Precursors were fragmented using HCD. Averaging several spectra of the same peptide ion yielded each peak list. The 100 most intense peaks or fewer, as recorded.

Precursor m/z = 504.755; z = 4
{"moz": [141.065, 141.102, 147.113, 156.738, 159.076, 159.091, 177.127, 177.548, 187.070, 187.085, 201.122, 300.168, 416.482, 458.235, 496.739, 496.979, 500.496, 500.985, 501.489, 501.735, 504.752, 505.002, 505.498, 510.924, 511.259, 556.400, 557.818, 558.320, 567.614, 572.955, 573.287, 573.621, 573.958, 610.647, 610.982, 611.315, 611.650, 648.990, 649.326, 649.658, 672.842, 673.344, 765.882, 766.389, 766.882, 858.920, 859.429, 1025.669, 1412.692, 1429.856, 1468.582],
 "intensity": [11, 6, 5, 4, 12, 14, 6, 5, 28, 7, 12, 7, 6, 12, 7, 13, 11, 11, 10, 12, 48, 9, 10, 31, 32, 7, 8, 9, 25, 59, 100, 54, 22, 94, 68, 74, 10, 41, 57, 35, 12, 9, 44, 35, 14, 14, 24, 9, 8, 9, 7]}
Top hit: ADIWWDDKKHYNPSLK, almost certain, 99%
Modified residues: none; Residues the ladder does not order: K8-Y11, N12-L15
Assignments: 147.113 [y(1) +K]; 558.320 [y(5)]; 557.818 [y(9)(2+)]; 672.842 [y(11)(2+) +DD]; 765.882 [y(12)(2+) +W]; 510.924 [y(12)(3+)]; 858.920 [y(13)(2+) +W]; 572.955 [y(13)(3+)]; 610.647 [y(14)(3+) +I]; 458.235 [y(14)(4+)]; 648.990 [y(15)(3+) +D]; 187.070 [b(2) +AD]; 159.076 [a(2)]; 500.496 [p-NH3(4+)]; 504.752 [p(4+)]; 201.122 [int(SL)]; 300.168 [int(IW)]; 159.091 [Imm-W]; 505.002 [p(4+) 13C]; 511.259 [y(12)(3+) 13C]; 573.287 [y(13)(3+) 13C]; 573.621 [y(13)(3+) 13C2]; 573.958 [y(13)(3+) 13C3]; 610.982 [y(14)(3+) 13C]; 611.315 [y(14)(3+) 13C2]; 611.650 [y(14)(3+) 13C3]; 649.326 [y(15)(3+) 13C]; 649.658 [y(15)(3+) 13C2]; 673.344 [y(11)(2+) 13C]; 766.389 [y(12)(2+) 13C]; 766.882 [y(12)(2+) 13C2]; 859.429 [y(13)(2+) 13C]